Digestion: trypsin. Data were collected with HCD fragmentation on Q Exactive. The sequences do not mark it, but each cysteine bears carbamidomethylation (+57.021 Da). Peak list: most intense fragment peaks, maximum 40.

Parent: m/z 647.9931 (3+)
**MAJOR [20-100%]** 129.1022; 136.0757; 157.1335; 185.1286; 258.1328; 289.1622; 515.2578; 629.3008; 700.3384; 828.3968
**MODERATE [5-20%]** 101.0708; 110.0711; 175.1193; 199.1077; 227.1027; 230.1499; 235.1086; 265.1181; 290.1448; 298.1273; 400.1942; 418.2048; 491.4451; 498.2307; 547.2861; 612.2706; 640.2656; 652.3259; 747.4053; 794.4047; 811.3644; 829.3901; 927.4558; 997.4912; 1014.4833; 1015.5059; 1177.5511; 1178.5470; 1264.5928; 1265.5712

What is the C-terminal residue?
Arginine, R.

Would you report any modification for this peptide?
No reportable modification.

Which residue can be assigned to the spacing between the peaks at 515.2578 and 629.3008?
The spacing comes out at 114.0430. That corresponds to asparagine (N), residue mass 114.0429.

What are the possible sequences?
IAYTTKSYSVQANPEGGR
Conf.: 99%
Could also be: n/a

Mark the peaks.
Q immonium = 101.0708; Y immonium = 136.0757; a2 = 157.1335; y1 = 175.1193; b2 = 185.1286; internal PE-28 = 199.1077; internal PE = 227.1027; internal TK = 230.1499; internal AY = 235.1086; y5^2 = 258.1328; internal YT = 265.1181; y3 = 289.1622; y4-18 = 400.1942; y4 = 418.2048; y5-17 = 498.2307; y5 = 515.2578; y6-17 = 612.2706; y6 = 629.3008; y7 = 700.3384; b7-18 = 747.4053; y8-17 = 811.3644; y8 = 828.3968; b9-18 = 997.4912; b9 = 1015.5059; y11 = 1177.5511; y11 isotope = 1178.5470; y12 = 1264.5928

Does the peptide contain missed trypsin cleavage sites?
1, namely after K6.

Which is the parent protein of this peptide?
Multifunctional fusion protein (rbcS, A0T0E2), residues 121 to 138.